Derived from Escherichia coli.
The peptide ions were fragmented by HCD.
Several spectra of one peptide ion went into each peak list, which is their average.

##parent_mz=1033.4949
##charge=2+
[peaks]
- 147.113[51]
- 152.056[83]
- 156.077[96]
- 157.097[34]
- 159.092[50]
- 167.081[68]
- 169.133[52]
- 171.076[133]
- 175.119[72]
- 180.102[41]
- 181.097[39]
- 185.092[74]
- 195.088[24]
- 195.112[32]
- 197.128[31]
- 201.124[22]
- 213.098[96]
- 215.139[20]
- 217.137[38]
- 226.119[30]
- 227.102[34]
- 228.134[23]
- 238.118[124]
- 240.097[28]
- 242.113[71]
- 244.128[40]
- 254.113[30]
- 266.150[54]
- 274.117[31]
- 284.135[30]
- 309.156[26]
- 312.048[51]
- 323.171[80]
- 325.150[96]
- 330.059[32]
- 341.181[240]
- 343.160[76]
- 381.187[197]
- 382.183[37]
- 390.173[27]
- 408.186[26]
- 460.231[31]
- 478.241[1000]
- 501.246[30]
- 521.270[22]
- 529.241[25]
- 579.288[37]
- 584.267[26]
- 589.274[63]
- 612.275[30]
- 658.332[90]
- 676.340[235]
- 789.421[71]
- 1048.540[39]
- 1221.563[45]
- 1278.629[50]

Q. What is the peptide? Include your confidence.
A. STAPSASWTESTALPTPPAGH [confident]

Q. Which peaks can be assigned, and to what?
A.
m/z 156.077: y1
m/z 157.097: int(PS-28)
m/z 159.092: immonium W
m/z 167.081: int(PS-18)
m/z 171.076: b2-18
m/z 185.092: int(PS)
m/z 195.088: y2-18
m/z 195.112: int(PP)
m/z 213.098: y2
m/z 226.119: int(PAG)
m/z 242.113: b3-18
m/z 266.150: int(PPA)
m/z 274.117: int(SW)
m/z 284.135: y3
m/z 323.171: int(PPAG)
m/z 343.160: int(PSAS)
m/z 381.187: y4
m/z 478.241: y5
m/z 521.270: int(PTPPAG)
m/z 529.241: int(PSASW)
m/z 579.288: y6
m/z 584.267: b7-18
m/z 658.332: y7-18
m/z 676.340: y7
m/z 789.421: y8
m/z 1048.540: y11
m/z 1278.629: y13